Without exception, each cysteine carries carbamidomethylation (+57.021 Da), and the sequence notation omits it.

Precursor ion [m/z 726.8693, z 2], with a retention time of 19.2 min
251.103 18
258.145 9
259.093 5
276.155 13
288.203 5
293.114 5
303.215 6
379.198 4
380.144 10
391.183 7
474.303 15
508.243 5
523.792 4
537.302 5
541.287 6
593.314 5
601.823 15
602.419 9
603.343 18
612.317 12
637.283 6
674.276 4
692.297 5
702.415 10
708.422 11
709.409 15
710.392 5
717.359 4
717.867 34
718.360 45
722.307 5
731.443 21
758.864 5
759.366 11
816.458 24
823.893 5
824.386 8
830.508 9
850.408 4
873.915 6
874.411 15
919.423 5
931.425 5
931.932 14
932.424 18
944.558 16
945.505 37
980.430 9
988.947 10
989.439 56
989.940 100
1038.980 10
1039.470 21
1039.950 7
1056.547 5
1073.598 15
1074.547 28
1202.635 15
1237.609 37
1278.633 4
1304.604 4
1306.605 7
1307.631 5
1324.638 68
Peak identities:
288.203	y2 +IR
474.303	y4 +SV
603.343	y5 +E
702.415	y6 +V
816.458	y7 +N
945.505	y8 +E
1074.547	y9 +E
1237.609	y10 +Y
1324.638	y11 +S
379.198	b3 +KSY
508.243	b4 +E
637.283	b5 +E
1278.633	b11
717.867	precursor-18^2
718.360	precursor-17^2
380.144	internal SYE
Candidate sequences: {"KSYEENVESVIR": 0.99}
Modifications: none; Calculated monoisotopic mass: 1451.7256 Da; Precursor error: -1.1 ppm; Explained intensity: 38%; Residues whose order the peaks leave open: S9-V10

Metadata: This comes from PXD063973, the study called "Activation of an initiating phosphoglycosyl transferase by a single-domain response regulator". The biological material was derived from Myxococcus xanthus DK 1622. Experimental condition: strain: DK1622 background; material: cells. Proteins were cut into peptides with trypsin. Spectra were acquired by HCD fragmentation; the instrument was Orbitrap Exploris 480.